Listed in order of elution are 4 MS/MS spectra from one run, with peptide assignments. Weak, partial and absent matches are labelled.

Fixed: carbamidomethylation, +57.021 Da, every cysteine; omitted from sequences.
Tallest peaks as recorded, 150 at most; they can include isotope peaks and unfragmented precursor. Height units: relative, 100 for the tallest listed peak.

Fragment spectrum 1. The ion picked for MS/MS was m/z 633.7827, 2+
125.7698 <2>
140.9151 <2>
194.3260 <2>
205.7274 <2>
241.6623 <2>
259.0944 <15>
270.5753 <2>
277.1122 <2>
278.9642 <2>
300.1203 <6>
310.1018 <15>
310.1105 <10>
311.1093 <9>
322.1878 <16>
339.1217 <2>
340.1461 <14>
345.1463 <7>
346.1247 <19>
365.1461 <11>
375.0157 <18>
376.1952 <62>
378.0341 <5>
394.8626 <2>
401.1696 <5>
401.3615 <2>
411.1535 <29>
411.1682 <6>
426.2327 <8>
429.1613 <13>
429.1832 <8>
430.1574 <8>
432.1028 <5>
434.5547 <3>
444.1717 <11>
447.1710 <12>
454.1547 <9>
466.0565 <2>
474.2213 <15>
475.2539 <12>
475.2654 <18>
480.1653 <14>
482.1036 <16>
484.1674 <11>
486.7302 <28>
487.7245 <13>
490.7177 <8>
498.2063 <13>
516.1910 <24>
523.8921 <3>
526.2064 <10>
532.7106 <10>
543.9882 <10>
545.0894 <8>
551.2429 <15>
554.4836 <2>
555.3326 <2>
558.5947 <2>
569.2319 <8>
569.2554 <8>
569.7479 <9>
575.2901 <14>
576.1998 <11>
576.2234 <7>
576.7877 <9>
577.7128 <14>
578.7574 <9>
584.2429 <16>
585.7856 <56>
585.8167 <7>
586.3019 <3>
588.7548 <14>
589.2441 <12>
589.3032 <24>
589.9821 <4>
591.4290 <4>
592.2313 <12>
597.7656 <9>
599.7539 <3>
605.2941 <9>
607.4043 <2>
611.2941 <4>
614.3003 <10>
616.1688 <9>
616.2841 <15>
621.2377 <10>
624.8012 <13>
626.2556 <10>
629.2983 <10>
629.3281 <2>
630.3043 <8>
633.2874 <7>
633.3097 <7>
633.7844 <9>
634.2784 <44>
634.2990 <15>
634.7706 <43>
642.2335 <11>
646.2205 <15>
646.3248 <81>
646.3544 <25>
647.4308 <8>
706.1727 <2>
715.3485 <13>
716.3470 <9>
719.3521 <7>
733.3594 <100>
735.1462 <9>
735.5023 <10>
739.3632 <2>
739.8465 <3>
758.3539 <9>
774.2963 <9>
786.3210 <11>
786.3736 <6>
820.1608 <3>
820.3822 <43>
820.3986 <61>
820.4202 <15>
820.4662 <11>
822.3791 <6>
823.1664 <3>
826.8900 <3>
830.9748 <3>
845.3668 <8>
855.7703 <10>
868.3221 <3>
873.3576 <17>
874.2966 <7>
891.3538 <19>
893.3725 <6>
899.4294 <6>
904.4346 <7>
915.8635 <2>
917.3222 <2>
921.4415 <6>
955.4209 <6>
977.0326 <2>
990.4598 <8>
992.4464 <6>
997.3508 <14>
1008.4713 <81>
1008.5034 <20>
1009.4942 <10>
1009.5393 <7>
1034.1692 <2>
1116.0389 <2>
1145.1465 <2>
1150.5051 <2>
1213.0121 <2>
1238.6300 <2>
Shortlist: {"EESTSSGNVSNR": "99%"}
Peak annotations: 733.3594 (y7) | 1008.4713 (y10) | 646.3248 (y6) | 376.1952 (y3) | 820.3986 (y8) | 516.1910 (b5-H2O) | 589.3032 (y5) | 346.1247 (b3) | 891.3538 (b9) | 475.2654 (y4) | 873.3576 (b9-H2O) | 259.0944 (b2) | 429.1613 (b4-H2O) | 715.3485 (y7-H2O) | 447.1710 (b4) | 621.2377 (b6) | 629.2983 (y6-NH3) | 774.2963 (b8-H2O) | 633.7844 (prec 2+) | 716.3470 (y7-H2O M+1) | 569.2554 (y11 2+) | 630.3043 (y6-NH3 M+1) | 990.4598 (y10-H2O) | 921.4415 (y9)

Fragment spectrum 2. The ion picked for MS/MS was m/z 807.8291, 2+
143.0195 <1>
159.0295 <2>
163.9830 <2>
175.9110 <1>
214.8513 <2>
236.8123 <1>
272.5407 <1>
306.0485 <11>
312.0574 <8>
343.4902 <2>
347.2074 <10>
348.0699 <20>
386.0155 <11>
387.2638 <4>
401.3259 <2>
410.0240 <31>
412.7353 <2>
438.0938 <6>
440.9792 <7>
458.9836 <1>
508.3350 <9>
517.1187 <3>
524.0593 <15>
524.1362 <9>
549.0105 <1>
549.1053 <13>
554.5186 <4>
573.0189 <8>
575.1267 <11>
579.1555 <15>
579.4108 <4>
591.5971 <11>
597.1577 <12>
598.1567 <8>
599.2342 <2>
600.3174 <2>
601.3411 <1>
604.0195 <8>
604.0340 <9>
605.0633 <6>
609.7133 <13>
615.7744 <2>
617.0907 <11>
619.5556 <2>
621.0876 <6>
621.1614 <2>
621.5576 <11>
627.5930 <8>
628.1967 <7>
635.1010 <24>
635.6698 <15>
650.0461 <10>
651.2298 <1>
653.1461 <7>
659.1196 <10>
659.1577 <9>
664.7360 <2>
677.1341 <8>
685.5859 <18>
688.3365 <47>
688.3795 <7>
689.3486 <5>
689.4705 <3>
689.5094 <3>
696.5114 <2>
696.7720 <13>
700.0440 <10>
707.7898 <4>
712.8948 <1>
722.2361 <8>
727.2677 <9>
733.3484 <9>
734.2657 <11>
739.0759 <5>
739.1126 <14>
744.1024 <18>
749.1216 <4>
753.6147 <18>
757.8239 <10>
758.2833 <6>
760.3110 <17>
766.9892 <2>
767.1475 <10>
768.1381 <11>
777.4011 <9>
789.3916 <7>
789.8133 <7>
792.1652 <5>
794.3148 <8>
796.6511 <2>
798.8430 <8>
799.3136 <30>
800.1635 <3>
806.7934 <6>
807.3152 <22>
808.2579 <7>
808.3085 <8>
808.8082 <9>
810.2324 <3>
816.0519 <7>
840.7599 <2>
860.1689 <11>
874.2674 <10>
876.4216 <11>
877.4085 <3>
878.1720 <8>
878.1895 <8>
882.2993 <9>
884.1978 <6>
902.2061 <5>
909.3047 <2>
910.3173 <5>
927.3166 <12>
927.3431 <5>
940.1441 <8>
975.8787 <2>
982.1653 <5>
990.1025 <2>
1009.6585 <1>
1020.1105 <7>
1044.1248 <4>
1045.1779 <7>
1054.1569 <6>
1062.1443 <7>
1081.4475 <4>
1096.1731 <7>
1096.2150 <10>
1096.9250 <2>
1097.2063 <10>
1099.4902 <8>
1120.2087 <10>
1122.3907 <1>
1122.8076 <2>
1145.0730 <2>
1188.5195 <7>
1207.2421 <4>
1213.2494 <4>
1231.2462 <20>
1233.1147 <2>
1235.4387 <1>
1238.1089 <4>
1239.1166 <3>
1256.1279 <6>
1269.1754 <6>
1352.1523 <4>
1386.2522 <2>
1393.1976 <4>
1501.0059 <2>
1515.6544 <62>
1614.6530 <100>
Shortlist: {"QNS(ph)NSQSTPGSSGQR": "30%", "QNSNS(ph)QSTPGSSGQR": "25%", "something unlisted": "45%"}
Peak annotations for the leading candidate: 1614.6530 (prec) | 688.3365 (y7) | 799.3136 (prec-NH3 2+) | 927.3166 (b8) | 876.4216 (y9) | 1188.5195 (y12-NH3) | 789.3916 (y8) | 909.3047 (b8-H2O)

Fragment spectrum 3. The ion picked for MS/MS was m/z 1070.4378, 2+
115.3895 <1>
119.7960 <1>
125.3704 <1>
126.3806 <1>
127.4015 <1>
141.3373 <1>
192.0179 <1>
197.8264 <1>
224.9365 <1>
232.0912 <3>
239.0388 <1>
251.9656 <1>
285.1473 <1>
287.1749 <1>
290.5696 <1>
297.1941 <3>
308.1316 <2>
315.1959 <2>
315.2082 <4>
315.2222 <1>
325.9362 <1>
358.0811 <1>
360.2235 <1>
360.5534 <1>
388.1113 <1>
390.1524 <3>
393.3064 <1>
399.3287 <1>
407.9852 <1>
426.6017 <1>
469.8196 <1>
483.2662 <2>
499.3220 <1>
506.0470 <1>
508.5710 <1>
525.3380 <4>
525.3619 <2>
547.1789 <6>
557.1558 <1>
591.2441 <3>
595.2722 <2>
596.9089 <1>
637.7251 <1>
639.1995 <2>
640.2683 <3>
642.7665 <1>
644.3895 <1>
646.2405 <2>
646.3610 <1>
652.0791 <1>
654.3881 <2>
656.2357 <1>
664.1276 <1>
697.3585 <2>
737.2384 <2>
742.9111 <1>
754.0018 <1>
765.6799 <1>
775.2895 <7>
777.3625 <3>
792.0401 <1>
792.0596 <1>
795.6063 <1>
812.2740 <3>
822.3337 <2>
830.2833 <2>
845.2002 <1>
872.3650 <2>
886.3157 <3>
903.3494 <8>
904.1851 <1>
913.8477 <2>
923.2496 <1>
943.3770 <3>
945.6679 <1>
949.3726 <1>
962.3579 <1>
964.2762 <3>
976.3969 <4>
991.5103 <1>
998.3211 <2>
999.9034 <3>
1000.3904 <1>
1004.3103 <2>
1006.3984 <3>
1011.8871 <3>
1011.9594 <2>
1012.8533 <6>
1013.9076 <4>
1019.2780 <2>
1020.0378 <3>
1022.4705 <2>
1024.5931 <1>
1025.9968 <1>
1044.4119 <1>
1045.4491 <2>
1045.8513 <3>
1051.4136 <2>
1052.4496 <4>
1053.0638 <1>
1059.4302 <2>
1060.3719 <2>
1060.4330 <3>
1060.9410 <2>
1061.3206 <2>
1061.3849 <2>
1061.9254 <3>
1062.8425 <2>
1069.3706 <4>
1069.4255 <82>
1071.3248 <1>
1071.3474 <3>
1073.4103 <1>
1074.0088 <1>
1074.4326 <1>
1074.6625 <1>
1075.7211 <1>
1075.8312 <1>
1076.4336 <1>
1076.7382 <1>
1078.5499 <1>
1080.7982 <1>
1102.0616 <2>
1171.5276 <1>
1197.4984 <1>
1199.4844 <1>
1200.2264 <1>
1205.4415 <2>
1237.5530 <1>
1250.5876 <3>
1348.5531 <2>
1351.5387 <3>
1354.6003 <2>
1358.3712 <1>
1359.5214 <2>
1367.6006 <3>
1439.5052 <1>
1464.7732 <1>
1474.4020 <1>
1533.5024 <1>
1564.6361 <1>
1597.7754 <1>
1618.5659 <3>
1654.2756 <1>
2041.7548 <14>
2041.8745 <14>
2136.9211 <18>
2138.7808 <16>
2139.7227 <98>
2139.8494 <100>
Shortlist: {"AADCEVEQWDS(ph)DEPIPAK": "90%"}
Peak annotations: 2139.8494 (prec) | 903.3494 (b8) | 775.2895 (b7) | 547.1789 (b5) | 315.2082 (y3) | 525.3380 (y5) | 886.3157 (b8-NH3) | 1061.9254 (prec-NH3 2+) | 1348.5531 (y11-NH3) | 646.2405 (b6) | 654.3881 (y6) | 1051.4136 (y9)

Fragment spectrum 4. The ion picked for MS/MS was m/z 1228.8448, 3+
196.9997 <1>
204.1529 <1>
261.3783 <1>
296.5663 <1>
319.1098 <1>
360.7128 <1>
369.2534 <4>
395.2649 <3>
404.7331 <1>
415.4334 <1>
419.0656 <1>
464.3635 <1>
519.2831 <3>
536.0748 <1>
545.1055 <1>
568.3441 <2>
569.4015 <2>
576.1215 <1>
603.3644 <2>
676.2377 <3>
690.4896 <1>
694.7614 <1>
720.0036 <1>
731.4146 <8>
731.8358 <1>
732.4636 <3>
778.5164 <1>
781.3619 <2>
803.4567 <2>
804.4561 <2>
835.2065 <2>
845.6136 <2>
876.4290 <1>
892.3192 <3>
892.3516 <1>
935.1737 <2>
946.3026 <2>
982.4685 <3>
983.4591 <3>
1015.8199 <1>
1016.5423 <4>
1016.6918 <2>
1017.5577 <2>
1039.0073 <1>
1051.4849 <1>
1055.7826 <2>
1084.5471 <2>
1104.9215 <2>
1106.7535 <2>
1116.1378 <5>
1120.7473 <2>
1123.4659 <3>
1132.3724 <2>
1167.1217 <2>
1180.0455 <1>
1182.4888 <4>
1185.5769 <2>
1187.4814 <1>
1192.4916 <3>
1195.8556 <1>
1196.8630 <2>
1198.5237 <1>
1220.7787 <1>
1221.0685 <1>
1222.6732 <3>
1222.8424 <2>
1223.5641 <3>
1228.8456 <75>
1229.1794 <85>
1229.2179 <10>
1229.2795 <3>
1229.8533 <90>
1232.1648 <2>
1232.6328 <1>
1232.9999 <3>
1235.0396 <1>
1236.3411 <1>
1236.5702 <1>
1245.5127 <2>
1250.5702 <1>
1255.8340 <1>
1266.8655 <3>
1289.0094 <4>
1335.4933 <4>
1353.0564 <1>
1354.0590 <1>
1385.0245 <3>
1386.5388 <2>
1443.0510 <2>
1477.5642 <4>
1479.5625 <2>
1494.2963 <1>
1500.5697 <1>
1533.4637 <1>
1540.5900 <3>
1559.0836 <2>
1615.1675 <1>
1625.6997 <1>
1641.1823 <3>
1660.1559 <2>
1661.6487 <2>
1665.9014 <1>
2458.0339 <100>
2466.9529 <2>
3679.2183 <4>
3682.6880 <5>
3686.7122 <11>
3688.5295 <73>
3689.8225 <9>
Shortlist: {"AALLAQYADVTDEEDEADEKDDS(ph)GATTM(ox)NIGSDK": "45%", "AALLAQYADVT(ph)DEEDEADEKDDSGATTM(ox)NIGSDK": "5%", "something unlisted": "50%"}
Peak annotations for the leading candidate: 1229.1794 (prec 3+ M+1) | 1228.8456 (prec 3+) | 731.4146 (b7) | 369.2534 (b4) | 1016.5423 (b10) | 1477.5642 (y27 2+) | 519.2831 (y5) | 982.4685 (y9) | 1559.0836 (y28 2+) | 1660.1559 (b31-NH3 2+) | 568.3441 (b6) | 1222.8424 (prec-H2O 3+) | 1232.6328 (b12)

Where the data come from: In terms of species, the sample is from Homo sapiens. Sample conditions: strain: HEK293T; material: cell lysate; extract: TiO2 phosphopeptide enrichment; genotype: GFP only (control). Digestion of the proteins employed trypsin.